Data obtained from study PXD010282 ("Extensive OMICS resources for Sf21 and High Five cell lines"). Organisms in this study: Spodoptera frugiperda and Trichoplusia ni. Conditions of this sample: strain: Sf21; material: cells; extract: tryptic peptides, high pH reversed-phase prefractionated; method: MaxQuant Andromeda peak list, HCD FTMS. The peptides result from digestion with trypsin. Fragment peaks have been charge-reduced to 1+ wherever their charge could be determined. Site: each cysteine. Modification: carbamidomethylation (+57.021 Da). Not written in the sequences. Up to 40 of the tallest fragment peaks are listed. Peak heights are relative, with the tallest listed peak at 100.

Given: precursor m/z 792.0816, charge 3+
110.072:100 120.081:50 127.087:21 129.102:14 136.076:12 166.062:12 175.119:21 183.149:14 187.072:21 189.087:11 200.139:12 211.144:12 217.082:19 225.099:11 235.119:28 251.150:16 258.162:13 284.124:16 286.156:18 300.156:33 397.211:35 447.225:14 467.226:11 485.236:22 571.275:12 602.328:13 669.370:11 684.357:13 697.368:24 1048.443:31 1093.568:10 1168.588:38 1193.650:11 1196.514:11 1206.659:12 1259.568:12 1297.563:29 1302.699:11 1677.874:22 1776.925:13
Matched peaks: 485.236 -> y4, 1168.588 -> y10, 1677.874 -> y15, 187.072 -> b2, 300.156 -> b3, 447.225 -> b4, 697.368 -> b6, 1093.568 -> b10, 1206.659 -> b11, 1776.925 -> b16, 467.226 -> y4-H2O, 669.370 -> a6, 183.149 -> int. LP-CO, 189.087 -> int. SE-CO, 211.144 -> int. LP, 217.082 -> int. SE, 225.099 -> int. HS, 235.119 -> int. HP, 251.150 -> int. IH, 284.124 -> int. PGE, 397.211 -> int. PGEL, 571.275 -> int. PHQHA, 684.357 -> int. PHQHAI, 110.072 -> immonium H, 120.081 -> immonium F
Hits:
1) EGLFIHPGELLPHQHAIHSEL, fairly high, 90%
Modifications: none | Formula: C109H164N30O30 | Monoisotopic mass: 2373.2230 Da | Precursor mass error: +0.0 ppm | Backbone bonds with an ion: 8 of 20 | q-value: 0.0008 | Protein match: SFRICE_015383 (LOC118262287, A0A2H1VUB8) | Species: Spodoptera frugiperda | Measured neutral mass: 2373.223 Da